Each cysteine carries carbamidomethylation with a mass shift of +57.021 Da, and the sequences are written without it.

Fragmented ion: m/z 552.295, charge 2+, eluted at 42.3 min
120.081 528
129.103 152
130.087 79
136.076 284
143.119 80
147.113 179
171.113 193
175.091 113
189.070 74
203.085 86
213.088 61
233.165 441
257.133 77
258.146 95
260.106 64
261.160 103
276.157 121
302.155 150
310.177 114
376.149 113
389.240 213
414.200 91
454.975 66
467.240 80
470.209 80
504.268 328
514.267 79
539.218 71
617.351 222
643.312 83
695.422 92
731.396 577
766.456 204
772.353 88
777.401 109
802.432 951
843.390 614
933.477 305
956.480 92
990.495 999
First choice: LGMANIDLEK
Conf.: 0.99
Mods: none
Monoisotopic mass: 1102.5692 Da
Matched intensity: 62%
Bond coverage: 9 of 9
Protein match: Tumor necrosis factor receptor superfamily member 17 (TNFRSF17, Q02223)
Residues: 97-106
Measured neutral mass: 1102.575 Da
Matched peaks:
y1-H2O	129.103
y1-NH3	130.087
a2	143.119
y1	147.113
b2	171.113
int(MA-CO)	175.091
int(GM)	189.070
int(MA)	203.085
y2-H2O	258.146
int(GMA)	260.106
y2	276.157
b3	302.155
y3	389.240
int(ANID)	414.200
y8++	467.240
b5-NH3	470.209
y4	504.268
y5	617.351
y6	731.396
y7	802.432
y8	933.477
y9	990.495

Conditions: The biological source of the sample is Homo sapiens. The fragments were produced by HCD.